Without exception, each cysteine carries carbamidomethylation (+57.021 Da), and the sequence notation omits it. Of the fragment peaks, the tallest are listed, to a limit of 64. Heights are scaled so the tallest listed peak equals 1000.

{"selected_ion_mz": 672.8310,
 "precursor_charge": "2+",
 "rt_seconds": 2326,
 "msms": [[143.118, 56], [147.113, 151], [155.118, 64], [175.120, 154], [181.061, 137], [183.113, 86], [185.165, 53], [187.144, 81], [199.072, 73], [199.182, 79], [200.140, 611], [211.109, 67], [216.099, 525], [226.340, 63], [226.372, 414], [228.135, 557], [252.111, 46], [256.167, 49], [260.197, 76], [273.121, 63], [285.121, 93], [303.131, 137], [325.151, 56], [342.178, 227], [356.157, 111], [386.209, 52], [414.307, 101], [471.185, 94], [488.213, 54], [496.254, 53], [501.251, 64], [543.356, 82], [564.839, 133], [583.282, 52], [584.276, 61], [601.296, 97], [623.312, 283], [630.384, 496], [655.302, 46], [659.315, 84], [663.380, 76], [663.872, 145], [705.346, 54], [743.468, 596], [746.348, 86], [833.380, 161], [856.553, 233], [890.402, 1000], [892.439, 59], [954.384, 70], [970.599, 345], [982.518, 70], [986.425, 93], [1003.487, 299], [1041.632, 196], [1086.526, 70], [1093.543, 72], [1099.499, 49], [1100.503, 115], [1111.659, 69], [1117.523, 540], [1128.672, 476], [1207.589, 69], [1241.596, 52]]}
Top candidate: NLNIGSSYAYSR, probability 99%
Precursor error: +0.3 ppm
Explained intensity: 37%
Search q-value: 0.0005
Protein: Tyrosine-protein phosphatase non-receptor type 21 (PTPN21, Q16825)
Order taken from the database: N1-L2, A9-S11
Matched peaks:
ion	m/z
y1	175.120
a2	200.140
b2-NH3	211.109
b2	228.135
b3-NH3	325.151
b3	342.178
y4	496.254
y5	659.315
y6	746.348
y7	833.380
y8	890.402
y9	1003.487
y10-NH3	1100.503
y10	1117.523

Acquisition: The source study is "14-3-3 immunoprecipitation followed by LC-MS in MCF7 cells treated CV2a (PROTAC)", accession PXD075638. The sample comes from Homo sapiens. Proteins were subjected to digestion with trypsin. Spectra were recorded on Orbitrap Exploris 480 using HCD fragmentation.